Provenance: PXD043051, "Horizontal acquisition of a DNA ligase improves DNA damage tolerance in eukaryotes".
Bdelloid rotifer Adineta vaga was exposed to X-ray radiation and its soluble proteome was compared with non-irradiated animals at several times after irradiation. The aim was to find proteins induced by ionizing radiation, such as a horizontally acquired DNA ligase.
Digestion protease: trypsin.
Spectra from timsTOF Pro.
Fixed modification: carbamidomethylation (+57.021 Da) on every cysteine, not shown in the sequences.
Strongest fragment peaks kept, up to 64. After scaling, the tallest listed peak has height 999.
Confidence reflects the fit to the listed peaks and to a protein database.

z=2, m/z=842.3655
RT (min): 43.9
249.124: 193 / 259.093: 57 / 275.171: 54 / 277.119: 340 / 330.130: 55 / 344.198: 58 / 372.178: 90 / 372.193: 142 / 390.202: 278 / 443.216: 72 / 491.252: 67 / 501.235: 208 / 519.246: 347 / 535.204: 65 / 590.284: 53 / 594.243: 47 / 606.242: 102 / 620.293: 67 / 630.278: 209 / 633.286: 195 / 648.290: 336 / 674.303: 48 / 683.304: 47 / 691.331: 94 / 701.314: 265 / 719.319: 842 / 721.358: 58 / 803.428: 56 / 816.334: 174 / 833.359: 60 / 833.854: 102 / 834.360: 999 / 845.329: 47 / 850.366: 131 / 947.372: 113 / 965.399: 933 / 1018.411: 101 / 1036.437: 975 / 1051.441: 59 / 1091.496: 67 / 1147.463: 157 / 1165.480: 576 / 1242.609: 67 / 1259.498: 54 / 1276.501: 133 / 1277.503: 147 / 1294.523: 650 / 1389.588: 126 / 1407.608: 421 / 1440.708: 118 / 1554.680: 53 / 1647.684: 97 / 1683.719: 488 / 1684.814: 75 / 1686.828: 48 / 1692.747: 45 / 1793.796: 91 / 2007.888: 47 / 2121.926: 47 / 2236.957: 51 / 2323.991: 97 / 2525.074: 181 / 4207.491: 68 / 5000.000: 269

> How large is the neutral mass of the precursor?
1682.716 Da, i.e. (m/z − 1.00728) × 2.

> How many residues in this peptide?
15 residues in total.

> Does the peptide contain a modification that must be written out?
No modification to report.

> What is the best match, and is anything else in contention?
EFIEEAMNSNEDGAK (99%)

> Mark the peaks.
249.124 a2, 259.093 int EE, 275.171 y3, 277.119 b2, 330.130 int EEA, 372.178 int IEE, 372.193 b3-H2O, 390.202 b3, 443.216 int IEEA, 491.252 a4, 501.235 b4-H2O, 519.246 b4, 620.293 a5, 630.278 b5-H2O, 633.286 y6, 648.290 b5, 691.331 a6, 701.314 b6-H2O, 719.319 b6, 833.359 p-H2O++, 833.854 p-NH3++, 834.360 y8, 850.366 b7, 965.399 y9, 1036.437 y10, 1051.441 b9, 1147.463 b10-H2O, 1165.480 b10, 1277.503 b11-NH3, 1294.523 b11, 1389.588 y13-H2O, 1407.608 y13, 1554.680 y14, 1683.719 p

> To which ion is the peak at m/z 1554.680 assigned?
The ion observed at m/z 1554.680 is y14. It represents the last 14 residues (FIEEAMNSNEDGAK), charge 1+.

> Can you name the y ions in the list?
y3, y6, y8, y9, y10, y13 and y14.

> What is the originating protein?
Nudix hydrolase domain-containing protein (EDS130_LOCUS9595, A0A813Y4V3, Adineta ricciae), residues 166 to 180; it is shared, with other genes numbering 1.